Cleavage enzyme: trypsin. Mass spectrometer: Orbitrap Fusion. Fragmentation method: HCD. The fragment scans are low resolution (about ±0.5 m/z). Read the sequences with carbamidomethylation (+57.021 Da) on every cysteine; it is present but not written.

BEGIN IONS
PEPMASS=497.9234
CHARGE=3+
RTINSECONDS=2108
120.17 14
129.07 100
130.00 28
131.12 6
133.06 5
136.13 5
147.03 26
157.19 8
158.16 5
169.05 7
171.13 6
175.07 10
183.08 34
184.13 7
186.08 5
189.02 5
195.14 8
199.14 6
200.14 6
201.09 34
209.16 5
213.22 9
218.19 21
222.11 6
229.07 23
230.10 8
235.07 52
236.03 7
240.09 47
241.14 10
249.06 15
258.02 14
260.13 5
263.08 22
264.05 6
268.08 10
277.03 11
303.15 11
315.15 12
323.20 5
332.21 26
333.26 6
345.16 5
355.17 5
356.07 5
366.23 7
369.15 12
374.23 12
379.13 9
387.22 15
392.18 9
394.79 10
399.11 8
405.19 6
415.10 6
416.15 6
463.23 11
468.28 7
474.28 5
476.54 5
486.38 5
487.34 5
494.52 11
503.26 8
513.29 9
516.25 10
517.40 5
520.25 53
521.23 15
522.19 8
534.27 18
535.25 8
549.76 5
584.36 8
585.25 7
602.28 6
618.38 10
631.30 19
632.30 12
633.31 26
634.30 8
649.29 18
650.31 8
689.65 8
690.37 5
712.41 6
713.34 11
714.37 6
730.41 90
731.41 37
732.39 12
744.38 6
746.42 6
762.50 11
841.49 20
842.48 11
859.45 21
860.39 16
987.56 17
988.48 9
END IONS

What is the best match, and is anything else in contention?
IDFEKEPLGMNAK
Confidence in the match: 0.99

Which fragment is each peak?
120.17 = Imm-F, 129.07 = y1-H2O+, 147.03 = y1+, 200.14 = y2-H2O+, 201.09 = a2+, 218.19 = y2+, 229.07 = b2+, 315.15 = y3-NH3+, 332.21 = y3+, 463.23 = y4+, 494.52 = y9++, 503.26 = y5-NH3+, 520.25 = y5+, 521.23 = y5+ isotope, 633.31 = y6+ or b5+, 713.34 = y7-NH3+, 714.37 = y7-NH3+ isotope, 730.41 = y7+, 731.41 = y7+ isotope, 744.38 = b6-H2O+, 762.50 = b6+, 859.45 = y8+ or b7+, 987.56 = y9+, 988.48 = y9+ isotope